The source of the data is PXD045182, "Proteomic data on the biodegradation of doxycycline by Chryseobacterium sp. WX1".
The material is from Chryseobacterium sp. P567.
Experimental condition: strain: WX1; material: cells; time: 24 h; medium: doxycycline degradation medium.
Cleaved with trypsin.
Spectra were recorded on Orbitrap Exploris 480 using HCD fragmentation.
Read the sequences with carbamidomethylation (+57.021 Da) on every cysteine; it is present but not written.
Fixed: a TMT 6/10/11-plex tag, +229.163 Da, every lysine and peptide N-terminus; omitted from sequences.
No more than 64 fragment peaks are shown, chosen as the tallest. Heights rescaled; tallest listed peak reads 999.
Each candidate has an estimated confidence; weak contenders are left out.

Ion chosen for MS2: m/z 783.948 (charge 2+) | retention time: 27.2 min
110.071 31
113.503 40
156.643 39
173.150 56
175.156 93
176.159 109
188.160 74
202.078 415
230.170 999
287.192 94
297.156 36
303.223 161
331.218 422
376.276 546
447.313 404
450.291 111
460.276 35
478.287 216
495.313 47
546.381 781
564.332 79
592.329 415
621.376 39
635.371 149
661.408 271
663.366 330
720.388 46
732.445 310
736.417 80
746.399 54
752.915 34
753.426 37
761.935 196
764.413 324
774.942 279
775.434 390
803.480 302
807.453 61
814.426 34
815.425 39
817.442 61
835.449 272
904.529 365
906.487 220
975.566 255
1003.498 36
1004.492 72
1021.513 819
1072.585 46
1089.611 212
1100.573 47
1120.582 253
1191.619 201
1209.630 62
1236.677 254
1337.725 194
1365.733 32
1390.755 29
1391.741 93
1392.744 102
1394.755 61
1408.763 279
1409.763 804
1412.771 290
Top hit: TFNATAADVAK
Posterior probability: 0.99
Mods: only the fixed ones; Elemental formula: C64[13C]8H117N15[15N]2O21; Intensity explained: 74%; Cleavages seen: 10 of 10; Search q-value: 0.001; Residues whose order the peaks leave open: none
Fragment ions: tag ion 230.17 | a1+ 303.22 | b1+ 331.22 | y1+ 376.28 | y2+ 447.31 | a2+ 450.29 | b2-H2O+ 460.28 | b2+ 478.29 | y3+ 546.38 | a3+ 564.33 | b3+ 592.33 | a4+ 635.37 | y4+ 661.41 | b4+ 663.37 | y5+ 732.45 | a5+ 736.42 | b5-H2O+ 746.40 | b5+ 764.41 | p-H2O++ 774.94 | p-NH3++ 775.43 | y6+ 803.48 | a6+ 807.45 | b6-H2O+ 817.44 | b6+ 835.45 | y7+ 904.53 | b7+ 906.49 | y8+ 975.57 | b8-H2O+ 1003.50 | b8-NH3+ 1004.49 | b8+ 1021.51 | y9-NH3+ 1072.59 | y9+ 1089.61 | b9+ 1120.58 | b10+ 1191.62 | y10+ 1236.68